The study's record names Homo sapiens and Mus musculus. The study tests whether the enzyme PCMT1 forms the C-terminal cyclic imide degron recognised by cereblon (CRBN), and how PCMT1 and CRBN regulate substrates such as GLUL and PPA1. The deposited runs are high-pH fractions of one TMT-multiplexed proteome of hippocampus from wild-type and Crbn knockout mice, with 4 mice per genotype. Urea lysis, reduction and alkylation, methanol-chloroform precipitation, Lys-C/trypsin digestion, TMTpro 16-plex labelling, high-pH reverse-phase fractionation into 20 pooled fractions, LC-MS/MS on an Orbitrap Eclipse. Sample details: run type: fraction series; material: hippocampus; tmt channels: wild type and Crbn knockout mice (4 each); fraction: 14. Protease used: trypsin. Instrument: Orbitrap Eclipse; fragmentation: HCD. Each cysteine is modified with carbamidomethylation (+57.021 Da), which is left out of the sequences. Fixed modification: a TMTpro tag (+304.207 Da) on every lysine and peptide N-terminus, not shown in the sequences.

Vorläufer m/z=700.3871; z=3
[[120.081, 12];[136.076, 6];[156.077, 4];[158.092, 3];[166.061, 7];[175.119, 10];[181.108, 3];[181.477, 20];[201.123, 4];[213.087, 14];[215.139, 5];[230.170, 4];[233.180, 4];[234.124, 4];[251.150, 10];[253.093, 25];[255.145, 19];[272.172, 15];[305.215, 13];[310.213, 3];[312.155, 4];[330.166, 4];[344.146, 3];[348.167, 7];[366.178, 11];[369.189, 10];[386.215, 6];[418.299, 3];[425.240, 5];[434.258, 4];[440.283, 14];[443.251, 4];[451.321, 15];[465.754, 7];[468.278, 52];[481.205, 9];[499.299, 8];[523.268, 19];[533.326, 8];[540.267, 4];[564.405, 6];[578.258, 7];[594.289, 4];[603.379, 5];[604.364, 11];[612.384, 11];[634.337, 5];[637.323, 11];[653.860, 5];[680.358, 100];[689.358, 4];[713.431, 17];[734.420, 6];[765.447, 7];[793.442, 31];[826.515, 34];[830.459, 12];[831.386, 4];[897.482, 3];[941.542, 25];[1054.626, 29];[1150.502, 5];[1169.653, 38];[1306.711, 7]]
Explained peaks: b3+ at 680.358, b1+ at 468.278, y10+ at 1169.653, y7+ at 826.515, b4+ at 793.442, y9+ at 1054.626, y8+ at 941.542, internal HD at 253.093, y2-NH3+ at 255.145, b6++ at 523.268, y6+ at 713.431, y2+ at 272.172, internal PD at 213.087, a1+ at 440.283, intact tag at 305.215, b8++ at 637.323, internal DIH at 366.178, y5+ at 612.384, internal IH at 251.150, y3-NH3+ at 369.189, y1+ at 175.119, internal DIHD at 481.205, y4+ at 499.299, b5++ at 465.754, y11+ at 1306.711, a4+ at 765.447, internal PDIHD at 578.258, Imm-Y at 136.076, y3+ at 386.215, y11++ at 653.860, internal LT at 215.139, internal DLT-H2O at 312.155, internal LDLT at 443.251, internal DLT at 330.166, internal DLD at 344.146, y1-NH3+ at 158.092
Match: YPDIHDLDLTLLNPR, 99%
Chemical formula: C89[13C]7H152N22[15N]2O28
Calculated monoisotopic mass: 2098.1383 Da
Precursor mass error: +0.5 ppm
Intensity explained: 77%
Measured neutral mass: 2098.139 Da
Stretches of unproven order: P2-D3